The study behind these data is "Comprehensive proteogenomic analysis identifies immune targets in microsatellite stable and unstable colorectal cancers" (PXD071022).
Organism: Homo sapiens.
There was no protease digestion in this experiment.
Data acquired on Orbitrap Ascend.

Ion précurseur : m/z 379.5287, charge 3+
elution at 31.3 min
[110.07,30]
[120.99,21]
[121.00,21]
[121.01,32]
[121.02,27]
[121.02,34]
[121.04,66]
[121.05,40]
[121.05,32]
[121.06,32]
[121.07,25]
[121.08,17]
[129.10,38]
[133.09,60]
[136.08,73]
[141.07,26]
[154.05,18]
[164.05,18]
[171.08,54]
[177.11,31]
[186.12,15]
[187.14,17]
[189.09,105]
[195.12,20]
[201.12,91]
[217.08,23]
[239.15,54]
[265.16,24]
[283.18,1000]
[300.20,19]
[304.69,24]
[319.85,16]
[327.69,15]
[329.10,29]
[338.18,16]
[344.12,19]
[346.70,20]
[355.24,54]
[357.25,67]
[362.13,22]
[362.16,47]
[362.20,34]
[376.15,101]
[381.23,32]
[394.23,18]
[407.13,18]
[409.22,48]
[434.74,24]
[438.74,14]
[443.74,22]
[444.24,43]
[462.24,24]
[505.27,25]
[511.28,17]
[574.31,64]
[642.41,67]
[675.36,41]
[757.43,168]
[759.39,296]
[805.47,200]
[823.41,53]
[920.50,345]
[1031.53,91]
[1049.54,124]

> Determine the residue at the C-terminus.
Tyrosine, written Y.

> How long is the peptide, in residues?
Length: 9 residues.

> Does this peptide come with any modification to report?
No, nothing to report.

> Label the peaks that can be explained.
338.18 is y(2) +RY, 346.70 is y(5) 2+ +TPR, 805.47 is y(6) +I, 920.50 is y(7) +D, 1049.54 is y(8) +E, 217.08 is b(2) +SE, 574.31 is y(4)-NH3, 675.36 is y(5)-NH3, 394.23 is y(6)-H2O 2+, 1031.53 is y(8)-H2O, 189.09 is a(2), 136.08 is imm Y

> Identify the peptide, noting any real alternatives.
SEDITPRRY
Estimated confidence: near certain, 99%

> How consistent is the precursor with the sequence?
The calculated m/z is 379.5280, so the error is +1.8 ppm.

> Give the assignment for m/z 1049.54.
That peak, m/z 1049.54, is y(8): the last 8 residues (EDITPRRY), charge 1+.